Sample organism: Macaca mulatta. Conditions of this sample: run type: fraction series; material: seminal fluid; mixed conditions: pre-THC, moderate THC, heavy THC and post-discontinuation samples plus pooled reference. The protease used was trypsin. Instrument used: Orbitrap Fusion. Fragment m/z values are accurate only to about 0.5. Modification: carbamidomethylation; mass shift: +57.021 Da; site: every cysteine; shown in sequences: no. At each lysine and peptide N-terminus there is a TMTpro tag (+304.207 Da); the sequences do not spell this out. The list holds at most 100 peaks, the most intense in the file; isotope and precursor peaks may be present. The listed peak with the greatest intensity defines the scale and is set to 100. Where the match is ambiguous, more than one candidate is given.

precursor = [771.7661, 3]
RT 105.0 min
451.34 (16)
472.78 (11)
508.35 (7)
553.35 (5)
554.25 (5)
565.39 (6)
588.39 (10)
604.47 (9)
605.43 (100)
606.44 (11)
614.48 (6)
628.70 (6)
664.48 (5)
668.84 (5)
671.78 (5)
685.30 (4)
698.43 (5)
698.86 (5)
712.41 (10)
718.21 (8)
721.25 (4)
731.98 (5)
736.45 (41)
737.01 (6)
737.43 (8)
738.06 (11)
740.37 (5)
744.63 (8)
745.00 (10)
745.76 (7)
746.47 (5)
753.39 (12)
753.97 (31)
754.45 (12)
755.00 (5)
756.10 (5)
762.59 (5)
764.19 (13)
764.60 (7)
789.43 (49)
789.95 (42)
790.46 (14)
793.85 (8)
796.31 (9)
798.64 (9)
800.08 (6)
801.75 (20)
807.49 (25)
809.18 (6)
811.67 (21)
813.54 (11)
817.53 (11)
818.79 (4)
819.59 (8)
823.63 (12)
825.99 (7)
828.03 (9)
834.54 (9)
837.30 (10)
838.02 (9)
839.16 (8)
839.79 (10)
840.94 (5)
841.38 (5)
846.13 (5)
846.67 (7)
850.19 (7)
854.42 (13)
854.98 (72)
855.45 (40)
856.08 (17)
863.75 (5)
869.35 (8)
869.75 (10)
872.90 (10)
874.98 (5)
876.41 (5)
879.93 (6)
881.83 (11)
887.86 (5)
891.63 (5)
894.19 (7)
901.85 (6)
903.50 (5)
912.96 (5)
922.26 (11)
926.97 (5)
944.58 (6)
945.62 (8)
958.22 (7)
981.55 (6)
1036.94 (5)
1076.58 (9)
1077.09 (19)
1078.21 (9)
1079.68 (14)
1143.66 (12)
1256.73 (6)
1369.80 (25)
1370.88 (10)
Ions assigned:
m/z 451.34: y1
m/z 472.78: y6^2+
m/z 508.35: y2
m/z 588.39: y3-NH3
m/z 605.43: y3
m/z 606.44: y3 M+1
m/z 698.43: b3
m/z 736.45: y4
m/z 745.00: b10-H2O^2+
m/z 753.97: b10^2+
m/z 789.43: b11^2+
m/z 807.49: y5
m/z 811.67: b4
m/z 854.98: b12^2+
m/z 903.50: b13^2+
m/z 944.58: y6
m/z 1143.66: b7
m/z 1256.73: b8
m/z 1369.80: b9
m/z 1370.88: b9 M+1
Likeliest peptide: FFVLCGDLIHAMPGK
Confidence: high
Modified residues: only the fixed ones
Formula: C95[13C]14H171N21[15N]4O25S2
Calculated monoisotopic mass: 2312.2670 Da
Mass error: +4.1 ppm
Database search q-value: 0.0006
Precursor neutral mass: 2312.276 Da
Order not fixed by the main ion series: F1-V3, C5-D7